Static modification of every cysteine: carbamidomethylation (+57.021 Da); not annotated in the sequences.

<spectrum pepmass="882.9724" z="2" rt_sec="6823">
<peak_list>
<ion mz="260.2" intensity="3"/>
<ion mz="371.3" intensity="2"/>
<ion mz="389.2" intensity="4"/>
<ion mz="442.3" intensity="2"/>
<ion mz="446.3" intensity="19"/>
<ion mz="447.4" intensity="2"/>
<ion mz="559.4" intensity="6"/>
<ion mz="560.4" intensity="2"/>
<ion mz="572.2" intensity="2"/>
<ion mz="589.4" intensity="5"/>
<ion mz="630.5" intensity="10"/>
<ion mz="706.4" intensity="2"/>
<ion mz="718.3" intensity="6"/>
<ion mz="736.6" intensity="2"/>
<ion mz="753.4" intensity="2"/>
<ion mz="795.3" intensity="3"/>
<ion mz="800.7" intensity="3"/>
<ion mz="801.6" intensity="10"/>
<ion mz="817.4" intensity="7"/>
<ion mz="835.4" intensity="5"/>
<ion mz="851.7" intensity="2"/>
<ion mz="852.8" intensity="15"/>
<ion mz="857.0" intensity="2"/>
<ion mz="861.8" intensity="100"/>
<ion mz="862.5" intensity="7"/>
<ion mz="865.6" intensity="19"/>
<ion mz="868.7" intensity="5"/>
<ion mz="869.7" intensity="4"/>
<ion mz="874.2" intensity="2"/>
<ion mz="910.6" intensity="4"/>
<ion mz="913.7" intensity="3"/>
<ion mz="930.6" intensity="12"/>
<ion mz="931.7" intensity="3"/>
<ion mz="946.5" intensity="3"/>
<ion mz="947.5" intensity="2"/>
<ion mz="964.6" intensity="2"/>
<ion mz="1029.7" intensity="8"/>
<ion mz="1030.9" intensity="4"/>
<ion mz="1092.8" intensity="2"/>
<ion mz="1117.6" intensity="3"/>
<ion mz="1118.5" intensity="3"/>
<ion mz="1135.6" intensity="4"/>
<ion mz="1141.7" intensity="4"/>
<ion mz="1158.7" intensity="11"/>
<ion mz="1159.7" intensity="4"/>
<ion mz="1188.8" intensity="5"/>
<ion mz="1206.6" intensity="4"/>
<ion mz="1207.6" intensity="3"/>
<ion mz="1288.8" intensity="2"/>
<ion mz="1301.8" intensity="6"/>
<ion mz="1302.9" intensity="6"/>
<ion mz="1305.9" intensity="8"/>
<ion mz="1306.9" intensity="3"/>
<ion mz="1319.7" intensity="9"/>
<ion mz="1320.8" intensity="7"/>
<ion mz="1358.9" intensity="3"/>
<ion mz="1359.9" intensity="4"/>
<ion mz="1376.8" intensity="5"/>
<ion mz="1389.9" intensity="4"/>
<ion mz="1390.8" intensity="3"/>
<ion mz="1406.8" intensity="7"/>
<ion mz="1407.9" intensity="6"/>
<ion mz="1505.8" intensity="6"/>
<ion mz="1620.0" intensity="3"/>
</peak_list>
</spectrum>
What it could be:
1) TGTVTFEVEK[+43.0058]AIGEIK (prob. 0.90)
Mods: carbamylation on K10 | Molecular formula: C78H129N19O27 | Calculated monoisotopic mass: 1763.9305 Da | Precursor error: -0.2 ppm | Matched intensity: 51% | From protein: Large ribosomal subunit protein uL1 (rplA, Q06797)
Assignments:
y3 +EIK: 389.2
y4 +G: 446.3
y5 +I: 559.4
y6 +A: 630.5
y7 +K[+43.0058]: 801.6
y8 +E: 930.6
y9 +V: 1029.7
y10 +E: 1158.7
y11 +F: 1305.9
y12 +T: 1406.8
b7: 736.6
b8 +V: 835.4
b9 +E: 964.6
b10 +K[+43.0058]: 1135.6
b11 +A: 1206.6
b12 +I: 1319.7
b13 +G: 1376.8
y3-H2O: 371.3
y10-NH3: 1141.7
y11-NH3: 1288.8
y12-NH3: 1389.9
b5-H2O: 442.3
b6-H2O: 589.4
b8-H2O: 817.4
b9-H2O: 946.5
b10-H2O: 1117.6
b10-NH3: 1118.5
b12-H2O: 1301.8
b13-NH3: 1359.9
parent-H2O²⁺: 874.2
y4 M+1: 447.4
y5 M+1: 560.4
y8 M+1: 931.7
b9-H2O M+1: 947.5
y9 M+1: 1030.9
y10 M+1: 1159.7
b11 M+1: 1207.6
y11 M+1: 1306.9
b12 M+1: 1320.8
y12-NH3 M+1: 1390.8
y12 M+1: 1407.9

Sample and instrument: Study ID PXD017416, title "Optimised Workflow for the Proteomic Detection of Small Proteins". Organism: Bacillus subtilis subsp. subtilis str. 168. Sample conditions: strain: 168 trp+; material: cells; extract: Lys-C digest; method: LTQ Orbitrap Elite, CID. Fragmentation technique: CID. Fragment tolerance: 0.5 m/z.